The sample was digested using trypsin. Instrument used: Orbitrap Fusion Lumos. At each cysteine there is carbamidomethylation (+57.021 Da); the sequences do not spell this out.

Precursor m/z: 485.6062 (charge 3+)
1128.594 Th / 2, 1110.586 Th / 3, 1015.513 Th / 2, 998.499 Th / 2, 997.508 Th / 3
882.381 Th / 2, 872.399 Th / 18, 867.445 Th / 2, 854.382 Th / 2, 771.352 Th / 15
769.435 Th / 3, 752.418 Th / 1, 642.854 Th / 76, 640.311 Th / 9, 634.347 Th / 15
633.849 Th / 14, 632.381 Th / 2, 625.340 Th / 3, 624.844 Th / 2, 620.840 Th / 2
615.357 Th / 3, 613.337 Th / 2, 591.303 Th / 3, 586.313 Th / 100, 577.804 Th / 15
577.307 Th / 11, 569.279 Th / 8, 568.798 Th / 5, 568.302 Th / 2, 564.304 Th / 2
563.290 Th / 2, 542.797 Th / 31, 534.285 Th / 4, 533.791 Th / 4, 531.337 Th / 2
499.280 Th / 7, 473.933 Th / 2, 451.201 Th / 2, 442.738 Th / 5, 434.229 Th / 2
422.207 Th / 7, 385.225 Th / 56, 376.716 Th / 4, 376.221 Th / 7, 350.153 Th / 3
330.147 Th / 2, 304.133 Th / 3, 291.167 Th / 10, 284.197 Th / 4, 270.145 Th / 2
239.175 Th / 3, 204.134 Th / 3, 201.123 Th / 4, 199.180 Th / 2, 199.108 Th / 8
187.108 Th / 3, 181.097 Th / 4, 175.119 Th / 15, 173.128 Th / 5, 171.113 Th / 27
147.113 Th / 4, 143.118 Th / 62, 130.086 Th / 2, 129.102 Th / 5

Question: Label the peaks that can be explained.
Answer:
ion	m/z
a2	143.12
b2	171.11
int LS-CO	173.13
y1	175.12
int LS	201.12
b3	284.20
y6-H2O++	376.22
y6++	385.23
y7-NH3++	434.23
y7++	442.74
y8++	499.28
y4	531.34
y9-H2O++	533.79
y9-NH3++	534.29
y9++	542.80
y10-H2O++	577.31
y10-NH3++	577.80
y10++	586.31
y5-NH3	615.36
y5	632.38
y11-H2O++	633.85
y11-NH3++	634.35
y11++	642.85
y6-NH3	752.42
y7-NH3	867.45

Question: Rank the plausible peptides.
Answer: GLLSSLDHTSIRR (confidence 99%)

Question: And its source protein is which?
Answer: Cytochrome c1, heme protein, mitochondrial (CYC1, P08574), residues 100 to 112.